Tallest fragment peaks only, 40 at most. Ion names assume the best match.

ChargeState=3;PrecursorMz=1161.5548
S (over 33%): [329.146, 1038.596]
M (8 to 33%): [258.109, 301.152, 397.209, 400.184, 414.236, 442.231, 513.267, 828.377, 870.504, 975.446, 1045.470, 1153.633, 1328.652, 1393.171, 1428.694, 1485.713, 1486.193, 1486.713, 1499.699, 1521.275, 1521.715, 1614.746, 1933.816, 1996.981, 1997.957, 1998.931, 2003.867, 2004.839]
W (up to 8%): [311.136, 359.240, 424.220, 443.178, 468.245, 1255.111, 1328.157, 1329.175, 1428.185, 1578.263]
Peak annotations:
- y3, 359.240
- y8, 870.504
- y10, 1038.596
- y11, 1153.633
- y14, 1499.699
- y15, 1614.746
- y19, 1996.981
- y24^2, 1328.157
- y26^2, 1428.185
- y27^2, 1485.713
- b4, 329.146
- b5, 442.231
- b6, 513.267
- b9, 828.377
- b10, 975.446
- b14, 1486.713
- b4-18, 311.136
- b5-18, 424.220
- a4, 301.152
- a5, 414.236
- internal GAE, 258.109
- y24^2 13C, 1328.652
- y26^2 13C, 1428.694
Best candidate: AGAEIADAEFVQFHPTAIDC[Carbamidomethyl]GEDPAPLATEALR
How sure: 90%
Mods: carbamidomethylation on C20
Matched intensity: 68%
Protein: L-aspartate oxidase (Pden_4431, A1BAF1)
Residues: 221-253
Taxon: Paracoccus denitrificans
Measured neutral mass: 3481.643 Da
Residues the ladder does not order: A1-E4, A8-E9, V11-H14, P15-I18, C20-E22, P24-A25, P26-E30, A31-R33

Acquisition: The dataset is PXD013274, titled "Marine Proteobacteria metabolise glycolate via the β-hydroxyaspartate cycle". organism=Paracoccus denitrificans PD1222. The proteins were cleaved with trypsin. The instrument was Q Exactive.